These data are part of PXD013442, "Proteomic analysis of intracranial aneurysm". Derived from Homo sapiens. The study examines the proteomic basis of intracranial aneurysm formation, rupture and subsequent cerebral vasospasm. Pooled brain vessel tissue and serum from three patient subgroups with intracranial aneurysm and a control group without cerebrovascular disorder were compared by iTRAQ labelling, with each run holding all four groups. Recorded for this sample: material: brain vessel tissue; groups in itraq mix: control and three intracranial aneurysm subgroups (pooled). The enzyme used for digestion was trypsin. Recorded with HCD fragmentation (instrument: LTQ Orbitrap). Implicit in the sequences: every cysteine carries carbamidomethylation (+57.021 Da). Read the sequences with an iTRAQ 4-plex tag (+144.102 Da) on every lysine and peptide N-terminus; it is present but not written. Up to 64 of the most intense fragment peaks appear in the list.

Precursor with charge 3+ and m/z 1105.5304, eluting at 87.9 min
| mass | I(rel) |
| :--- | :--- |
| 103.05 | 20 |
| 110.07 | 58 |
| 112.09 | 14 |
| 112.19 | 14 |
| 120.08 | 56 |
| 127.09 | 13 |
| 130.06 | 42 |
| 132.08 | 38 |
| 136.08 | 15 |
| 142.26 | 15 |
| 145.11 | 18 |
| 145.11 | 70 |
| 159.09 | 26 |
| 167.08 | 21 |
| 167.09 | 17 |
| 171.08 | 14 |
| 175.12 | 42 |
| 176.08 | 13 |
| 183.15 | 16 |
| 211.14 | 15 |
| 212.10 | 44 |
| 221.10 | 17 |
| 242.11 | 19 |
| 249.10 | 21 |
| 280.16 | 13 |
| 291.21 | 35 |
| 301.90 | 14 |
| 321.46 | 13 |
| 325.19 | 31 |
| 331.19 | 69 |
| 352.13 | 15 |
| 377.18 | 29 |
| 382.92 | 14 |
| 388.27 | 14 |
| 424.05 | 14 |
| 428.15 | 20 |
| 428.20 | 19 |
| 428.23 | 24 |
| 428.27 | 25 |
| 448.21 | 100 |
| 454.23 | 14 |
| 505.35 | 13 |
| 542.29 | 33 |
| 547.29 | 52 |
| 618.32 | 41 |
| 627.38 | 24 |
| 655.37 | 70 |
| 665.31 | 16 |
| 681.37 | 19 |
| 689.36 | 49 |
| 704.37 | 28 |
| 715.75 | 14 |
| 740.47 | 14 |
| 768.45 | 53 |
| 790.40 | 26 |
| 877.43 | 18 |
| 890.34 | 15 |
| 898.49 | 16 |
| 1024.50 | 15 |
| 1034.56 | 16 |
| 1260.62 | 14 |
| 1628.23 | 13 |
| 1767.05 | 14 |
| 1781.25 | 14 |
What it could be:
1. WPNLIHEPLDQGNCAGSWAFSTAAVASDR (99%)
Mods: only the fixed ones; Elemental formula: C143[13C]3H216N41[15N]O45S; Precursor mass error: -0.1 ppm; Bonds covered: 15 of 28; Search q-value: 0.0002; Species: Homo sapiens
Fragment matches:
110.07 imm H
112.09 imm R-NH3
120.08 imm F
145.11 cleaved tag
159.09 imm W
175.12 y1
183.15 int. PL-CO
211.14 int. PL
212.10 int. PN
325.19 int. PNL
331.19 b1
377.18 y3
428.23 b2
448.21 y4
454.23 int. PLDQ
542.29 b3
547.29 y5
618.32 y6
655.37 b4
689.36 y7
704.37 int. PNLIHE
768.45 b5
790.40 y8
877.43 y9
1024.50 y10
1034.56 b7